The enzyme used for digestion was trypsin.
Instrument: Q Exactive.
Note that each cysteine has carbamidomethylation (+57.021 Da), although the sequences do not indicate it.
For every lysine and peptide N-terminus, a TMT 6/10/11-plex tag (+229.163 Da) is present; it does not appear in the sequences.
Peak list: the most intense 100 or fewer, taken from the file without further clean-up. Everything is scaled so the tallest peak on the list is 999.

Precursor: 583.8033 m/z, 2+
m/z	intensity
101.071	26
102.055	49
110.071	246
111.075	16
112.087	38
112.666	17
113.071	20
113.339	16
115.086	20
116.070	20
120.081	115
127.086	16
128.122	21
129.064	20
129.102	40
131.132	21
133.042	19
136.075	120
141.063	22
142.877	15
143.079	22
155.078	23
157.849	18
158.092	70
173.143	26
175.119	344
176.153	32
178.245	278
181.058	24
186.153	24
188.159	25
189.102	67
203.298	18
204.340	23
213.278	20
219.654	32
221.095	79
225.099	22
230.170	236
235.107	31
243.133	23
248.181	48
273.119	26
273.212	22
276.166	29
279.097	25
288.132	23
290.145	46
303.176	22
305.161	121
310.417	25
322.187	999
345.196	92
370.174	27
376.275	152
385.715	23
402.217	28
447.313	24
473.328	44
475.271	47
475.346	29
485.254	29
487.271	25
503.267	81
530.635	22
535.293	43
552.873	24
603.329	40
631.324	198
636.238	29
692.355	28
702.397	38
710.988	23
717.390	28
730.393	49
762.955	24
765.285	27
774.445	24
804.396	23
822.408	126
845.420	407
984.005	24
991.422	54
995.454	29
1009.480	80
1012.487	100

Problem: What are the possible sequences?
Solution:
  DGTQVDFR - 0.99

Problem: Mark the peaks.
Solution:
imm. Q	101.07
imm. R-NH3	112.09
imm. F	120.08
tag reporter	128.12
tag reporter	131.13
y1-NH3	158.09
y1	175.12
tag ion	230.17
y2-NH3	305.16
y2	322.19
b1	345.20
b2	402.22
a3	475.27
b3-H2O	485.25
b3	503.27
a4	603.33
b4	631.32
a5	702.40
b5	730.39
y7-H2O	804.40
y7	822.41
b6	845.42

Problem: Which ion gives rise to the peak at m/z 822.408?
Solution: Peak m/z 822.408 -> y7: the last 7 residues (GTQVDFR), charge 1+.

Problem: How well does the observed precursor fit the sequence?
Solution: Calc. m/z 583.8038, error -0.9 ppm.

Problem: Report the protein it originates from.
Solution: RNA-binding protein 6 (RBM6, P78332), residues 229 to 236.

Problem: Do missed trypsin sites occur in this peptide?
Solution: Count: 0.